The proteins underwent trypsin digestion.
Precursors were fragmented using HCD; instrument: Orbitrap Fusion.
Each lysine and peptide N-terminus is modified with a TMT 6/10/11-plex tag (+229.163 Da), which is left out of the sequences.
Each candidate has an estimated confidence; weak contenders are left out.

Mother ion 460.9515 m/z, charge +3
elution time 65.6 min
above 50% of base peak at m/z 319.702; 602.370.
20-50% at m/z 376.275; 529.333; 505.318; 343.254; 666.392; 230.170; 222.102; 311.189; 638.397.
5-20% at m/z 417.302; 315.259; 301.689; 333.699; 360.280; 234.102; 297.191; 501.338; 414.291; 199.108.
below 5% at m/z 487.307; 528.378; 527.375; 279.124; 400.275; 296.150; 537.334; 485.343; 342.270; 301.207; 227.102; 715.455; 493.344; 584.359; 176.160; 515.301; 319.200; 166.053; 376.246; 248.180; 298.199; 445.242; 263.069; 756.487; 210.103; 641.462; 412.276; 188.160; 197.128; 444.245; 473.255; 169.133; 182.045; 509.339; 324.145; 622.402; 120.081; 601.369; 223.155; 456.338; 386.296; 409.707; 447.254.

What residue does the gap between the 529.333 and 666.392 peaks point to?
The spacing comes out at 137.059. That corresponds to histidine (H), residue mass 137.059.

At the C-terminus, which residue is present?
K (lysine).

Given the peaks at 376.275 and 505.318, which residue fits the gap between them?
The two peaks differ by 129.043; this matches glutamate (E), residue mass 129.043.

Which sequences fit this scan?
1. IWHIPEK - 99%

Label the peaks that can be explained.
602.370: y3; 376.275: y1; 529.333: b2; 505.318: y2; 343.254: b1; 666.392: b3; 230.170: cleaved tag; 638.397: a3; 315.259: a1; 301.689: y3^2+; 333.699: b3^2+; 501.338: a2; 199.108: internal-PE-CO; 487.307: y2-H2O; 296.150: internal-WH-CO; 227.102: internal-PE; 715.455: y4; 584.359: y3-H2O; 324.145: internal-WH

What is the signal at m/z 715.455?
That's y4 at m/z 715.455, in other words the last 4 residues (IPEK), charge 1+.

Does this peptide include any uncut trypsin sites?
No site was missed.

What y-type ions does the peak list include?
y1, y2, y3 and y4.